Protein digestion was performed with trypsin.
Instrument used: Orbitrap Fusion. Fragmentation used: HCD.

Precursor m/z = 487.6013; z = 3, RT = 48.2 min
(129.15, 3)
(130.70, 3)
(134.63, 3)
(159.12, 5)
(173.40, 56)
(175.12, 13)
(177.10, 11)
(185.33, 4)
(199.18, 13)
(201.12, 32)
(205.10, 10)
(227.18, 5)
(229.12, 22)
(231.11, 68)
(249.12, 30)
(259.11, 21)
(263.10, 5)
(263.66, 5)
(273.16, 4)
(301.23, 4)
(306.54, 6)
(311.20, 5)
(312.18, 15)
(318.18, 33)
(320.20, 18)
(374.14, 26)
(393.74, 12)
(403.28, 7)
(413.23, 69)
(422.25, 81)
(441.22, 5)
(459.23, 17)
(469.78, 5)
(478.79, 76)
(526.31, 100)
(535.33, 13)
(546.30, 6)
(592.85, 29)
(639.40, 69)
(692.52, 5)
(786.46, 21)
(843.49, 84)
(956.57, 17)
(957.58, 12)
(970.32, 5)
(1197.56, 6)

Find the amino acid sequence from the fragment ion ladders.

The precursor sits at m/z 487.6013 with charge 3+, so the neutral mass is 1459.782 Da.

y-ion ladder, read starting at the C-terminus, from H2O plus a proton (19.018):
y1 175.12: +156.10 = R
y2 312.18: +137.06 = H
y3 413.23: +101.05 = T
y4 526.31: +113.08 = L/I
y5 639.40: +113.09 = L/I
y6 786.46: +147.06 = F
y7 843.49: +57.03 = G
y8 956.57: +113.08 = L/I
The last y ion falls 504.22 short of MH+, which corresponds to a gap of unknown composition

What the steps support is (504.22 Da)LGFLLTHR; they leave the rest open. L stands for leucine or isoleucine, which have the same mass.

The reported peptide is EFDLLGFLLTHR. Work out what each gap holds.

Gap 504.22 -> EFDL (504.222)
Whole peptide: calculated 1459.782 Da, measured 1459.782.

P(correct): 99%
Ions assigned:
y1: 175.12
y2: 312.18
y3: 413.23
y4: 526.31
y4^2+: 263.66
y5: 639.40
y5^2+: 320.20
y6: 786.46
y6^2+: 393.74
y7: 843.49
y7^2+: 422.25
y8: 956.57
y8^2+: 478.79
y9^2+: 535.33
y10^2+: 592.85
y5-H2O^2+: 311.20
y8-H2O^2+: 469.78
b2-H2O: 259.11
b3-H2O: 374.14
a2: 249.12
int. GF-CO: 177.10
int. LL-CO: 199.18
int. DL-CO: 201.12
int. GF: 205.10
int. LL: 227.18
int. DL: 229.12
int. FD: 263.10
int. LGF: 318.18